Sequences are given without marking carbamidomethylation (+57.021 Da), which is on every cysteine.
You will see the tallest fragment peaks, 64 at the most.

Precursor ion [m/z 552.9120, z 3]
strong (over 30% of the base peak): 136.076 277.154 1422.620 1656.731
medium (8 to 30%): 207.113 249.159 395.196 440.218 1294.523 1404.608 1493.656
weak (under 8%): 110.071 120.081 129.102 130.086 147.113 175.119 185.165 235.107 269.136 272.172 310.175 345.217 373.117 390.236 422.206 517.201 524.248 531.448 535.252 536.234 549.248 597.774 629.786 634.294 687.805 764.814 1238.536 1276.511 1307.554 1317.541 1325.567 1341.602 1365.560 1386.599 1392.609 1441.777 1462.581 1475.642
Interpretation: YAPSGFYIASGDVSGK + a calcium ion in place of two protons (+37.947 Da) (site open)
Estimated probability: 40%
Runners-up: another sequence or form (60%)
Marked peaks: 1422.620 (y14+) | 277.154 (int YI) | 136.076 (imm(Y)) | 1404.608 (y14-H2O+) | 1493.656 (y15+) | 207.113 (a2+) | 249.159 (int YI-CO) | 1325.567 (y13+) | 235.107 (b2+) | 1475.642 (y15-H2O+) | 120.081 (imm(F)) | 1307.554 (y13-H2O+) | 390.236 (y4+) | 129.102 (y1-H2O+) | 1238.536 (y12+) | 147.113 (y1+) | 130.086 (y1-NH3+)

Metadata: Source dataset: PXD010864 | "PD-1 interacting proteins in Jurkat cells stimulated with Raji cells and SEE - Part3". The sample is from Homo sapiens. Sample details: strain: Jurkat T cells with Raji B cells; material: cell lysate; extract: Strep-Tactin affinity purification of PD-1 complexes. Peptides were produced with trypsin as the protease. MS instrument: Orbitrap Fusion Lumos. Note that fragments of known charge are reported as if singly charged.